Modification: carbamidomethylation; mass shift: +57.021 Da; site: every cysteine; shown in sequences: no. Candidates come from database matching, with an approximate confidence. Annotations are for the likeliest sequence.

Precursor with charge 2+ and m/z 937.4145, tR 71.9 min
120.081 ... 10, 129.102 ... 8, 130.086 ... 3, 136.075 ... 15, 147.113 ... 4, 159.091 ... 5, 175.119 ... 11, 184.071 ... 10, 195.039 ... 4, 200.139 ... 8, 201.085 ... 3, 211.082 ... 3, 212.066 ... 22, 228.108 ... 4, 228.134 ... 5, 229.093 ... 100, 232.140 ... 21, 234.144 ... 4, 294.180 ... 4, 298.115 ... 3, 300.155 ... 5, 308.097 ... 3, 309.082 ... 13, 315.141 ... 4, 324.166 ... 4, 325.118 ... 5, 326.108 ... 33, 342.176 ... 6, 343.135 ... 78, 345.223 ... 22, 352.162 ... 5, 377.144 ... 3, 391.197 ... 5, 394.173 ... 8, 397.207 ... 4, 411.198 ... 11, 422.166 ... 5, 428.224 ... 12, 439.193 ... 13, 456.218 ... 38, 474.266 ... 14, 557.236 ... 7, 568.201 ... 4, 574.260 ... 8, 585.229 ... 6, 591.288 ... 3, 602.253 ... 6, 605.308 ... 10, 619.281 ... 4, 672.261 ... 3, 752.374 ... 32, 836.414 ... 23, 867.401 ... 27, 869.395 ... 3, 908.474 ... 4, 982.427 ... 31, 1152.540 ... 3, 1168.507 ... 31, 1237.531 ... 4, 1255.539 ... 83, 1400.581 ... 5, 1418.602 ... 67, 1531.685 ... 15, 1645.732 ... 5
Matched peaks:
imm F 120.08
imm Y 136.08
imm W 159.09
y1 175.12
int. NL-CO 200.14
b2-H2O 211.08
b2-NH3 212.07
int. NL 228.13
b2 229.09
y2 232.14
int. ELG 300.16
a3 315.14
b3-NH3 326.11
int. NNL 342.18
b3 343.14
y3 345.22
int. NLY 391.20
a4 428.22
b4-NH3 439.19
b4 456.22
y4 474.27
a5 591.29
b5-NH3 602.25
y5 605.31
b5 619.28
y6 752.37
y7 867.40
y8 982.43
y9 1168.51
y10-H2O 1237.53
y10 1255.54
y11 1418.60
y12 1531.69
y13 1645.73
Potential peptides:
1) NNNLYSWDDFMELGR - 0.99
PTMs: none | Elemental formula: C82H116N22O27S | Mass error: +2.3 ppm | Protein: Long-chain-fatty-acid--CoA ligase ACSBG2 (ACSBG2, Q5FVE4) | Protein positions: 191-205 | Species: Homo sapiens | Neutral mass: 1872.814 Da

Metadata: Organism: Homo sapiens. Experimental condition: material: ejaculated spermatozoa. Cleavage enzyme: trypsin. MS/MS fragmentation: HCD.